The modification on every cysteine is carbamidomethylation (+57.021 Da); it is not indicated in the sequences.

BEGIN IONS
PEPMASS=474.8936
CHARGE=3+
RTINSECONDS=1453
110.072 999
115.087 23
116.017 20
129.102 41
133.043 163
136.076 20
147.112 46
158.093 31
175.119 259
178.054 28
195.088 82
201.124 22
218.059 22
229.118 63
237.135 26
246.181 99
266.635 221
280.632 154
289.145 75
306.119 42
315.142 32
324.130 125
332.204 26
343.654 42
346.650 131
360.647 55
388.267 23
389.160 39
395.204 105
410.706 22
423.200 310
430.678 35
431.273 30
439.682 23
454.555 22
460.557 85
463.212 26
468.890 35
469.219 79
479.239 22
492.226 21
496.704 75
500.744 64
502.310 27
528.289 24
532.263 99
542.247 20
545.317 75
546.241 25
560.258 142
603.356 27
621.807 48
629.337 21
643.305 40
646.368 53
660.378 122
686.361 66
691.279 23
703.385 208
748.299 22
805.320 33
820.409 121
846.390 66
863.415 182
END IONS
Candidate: HGEVHCGTNVR[Deamidated]R (0.90)
PTMs: citrullination on R11
Formula: C56H91N23O19S
Theoretical neutral mass: 1421.6582 Da
Error: +0.5 ppm
Share of listed intensity explained: 74%
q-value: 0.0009
Protein: Protein-arginine deiminase type-4 (PADI4, Q9UM07)
Protein's organism: Homo sapiens
Measured neutral mass: 1421.659 Da
Order not fixed by the main ion series: none
Ion assignments: 110.072: H immonium, 133.043: C(cam) immonium, 158.093: y1-NH3, 175.119: y1, 195.088: b2, 201.124: int. EV-CO, 218.059: int. CG, 229.118: int. EV, 237.135: int. VH, 280.632: b5^2+, 306.119: b3-H2O, 324.130: b3, 332.204: y2, 360.647: b6^2+, 389.160: b7^2+, 395.204: a4, 423.200: b4, 430.678: b8-H2O^2+, 431.273: y3, 439.682: b8^2+, 468.890: prec-H2O^3+, 469.219: prec-NH3^3+, 492.226: y8-NH3^2+, 496.704: b9^2+, 500.744: y8^2+, 528.289: y4-NH3, 532.263: a5, 542.247: b5-H2O, 545.317: y4, 546.241: b10^2+, 560.258: b5, 629.337: y5-NH3, 643.305: y11^2+, 646.368: y5, 686.361: y6-NH3, 703.385: y6, 846.390: y7-NH3, 863.415: y7

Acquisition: Protease used: trypsin. Recorded with HCD fragmentation (instrument: Q Exactive).